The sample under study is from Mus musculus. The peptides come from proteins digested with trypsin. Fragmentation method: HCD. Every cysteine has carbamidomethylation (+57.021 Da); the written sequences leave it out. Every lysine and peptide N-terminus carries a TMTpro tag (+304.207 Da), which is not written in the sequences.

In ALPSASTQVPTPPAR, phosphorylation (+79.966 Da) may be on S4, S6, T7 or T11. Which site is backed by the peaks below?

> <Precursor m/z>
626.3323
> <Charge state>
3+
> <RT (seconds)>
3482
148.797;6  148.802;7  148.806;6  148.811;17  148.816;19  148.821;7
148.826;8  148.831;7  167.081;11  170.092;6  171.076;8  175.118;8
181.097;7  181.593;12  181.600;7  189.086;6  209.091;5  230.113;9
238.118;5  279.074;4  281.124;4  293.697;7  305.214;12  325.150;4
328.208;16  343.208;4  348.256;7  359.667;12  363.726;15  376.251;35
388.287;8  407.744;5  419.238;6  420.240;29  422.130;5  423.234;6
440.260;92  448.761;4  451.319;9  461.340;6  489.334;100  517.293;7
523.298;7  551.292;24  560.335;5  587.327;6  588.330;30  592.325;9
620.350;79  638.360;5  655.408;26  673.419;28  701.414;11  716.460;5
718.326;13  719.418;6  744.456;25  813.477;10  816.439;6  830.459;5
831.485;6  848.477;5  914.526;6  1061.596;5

So it is T11: ALPSASTQVPT[+79.9663]PPAR. The fragment evidence, y6++ at 359.667 and y6 at 718.326, agrees with T11 but not with T7. Modification at T11 explains y6++ at 359.667, y6 at 718.326 and b6 at 831.485; modification at S6 does not. T11 accounts for b4 at 673.419, y6 at 718.326 and b5 at 744.456, which S4 cannot do.

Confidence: very high
Explained peaks:
ion	m/z
b2	489.334
y4	440.260
y6-H3PO4	620.350
b1	376.251
b4	673.419
b4-H2O	655.408
b5	744.456
y6	718.326
intact tag	305.214
y6++	359.667
b6-H2O	813.477
internal TQ	230.113
internal ST-H2O	171.076
y1	175.118
y5-H3PO4	523.298
a1	348.256
y4-NH3	423.234
a2	461.340
b7-H2O	914.526
b6	831.485
y7-H3PO4	719.418
internal ST	189.086
a5	716.460
internal PT[+79.9663]	279.074
y3	343.208